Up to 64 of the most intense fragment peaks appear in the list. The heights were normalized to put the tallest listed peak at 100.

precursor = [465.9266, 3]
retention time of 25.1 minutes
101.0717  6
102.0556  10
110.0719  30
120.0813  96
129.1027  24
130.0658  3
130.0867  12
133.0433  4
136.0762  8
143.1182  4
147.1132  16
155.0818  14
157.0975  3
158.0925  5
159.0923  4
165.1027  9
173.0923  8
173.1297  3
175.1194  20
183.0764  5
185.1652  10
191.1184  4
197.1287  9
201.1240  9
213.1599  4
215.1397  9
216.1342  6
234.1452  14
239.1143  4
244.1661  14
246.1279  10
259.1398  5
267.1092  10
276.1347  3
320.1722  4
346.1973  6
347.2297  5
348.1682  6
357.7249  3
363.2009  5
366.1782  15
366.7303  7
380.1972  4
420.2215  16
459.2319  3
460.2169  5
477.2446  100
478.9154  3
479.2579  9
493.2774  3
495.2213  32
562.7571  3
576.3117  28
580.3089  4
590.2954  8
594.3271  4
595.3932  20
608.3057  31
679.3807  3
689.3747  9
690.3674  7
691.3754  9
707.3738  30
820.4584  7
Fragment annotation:
175.12,y1+
363.20,y3+
420.22,y4+
477.24,y5+
576.31,y6+
366.18,b3+
495.22,b4+
608.31,b5+
707.37,b6+
820.46,b7+
158.09,y1-NH3+
259.14,y2-NH3+
459.23,y5-H2O+
460.22,y5-NH3+
348.17,b3-H2O+
590.30,b5-H2O+
102.06,a1+
201.12,a2+
580.31,a5+
679.38,a6+
129.10,int. VG-CO
157.10,int. VG
185.17,int. IV-CO
213.16,int. IV
239.11,int. HE-CO
267.11,int. HE
380.20,int. HEI
110.07,imm(H)
Ranked matches:
* EVHEIVLVGGSTR - firm, 99%
PTMs: none; Elemental formula: C60H102N18O20; Monoisotopic mass: 1394.7518 Da; Mass error: +4.4 ppm; Intensity explained: 55%; Bond coverage: 9 of 12

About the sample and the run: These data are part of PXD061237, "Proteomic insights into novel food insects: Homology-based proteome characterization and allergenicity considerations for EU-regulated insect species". Six edible insect species were profiled by nanoflow LC-MS/MS to build homology-based protein databases and detect allergens. The design compares species rather than treatments. Sample conditions: material: dried whole insect powder. Proteolysis was carried out with trypsin. Spectra from Q Exactive HF.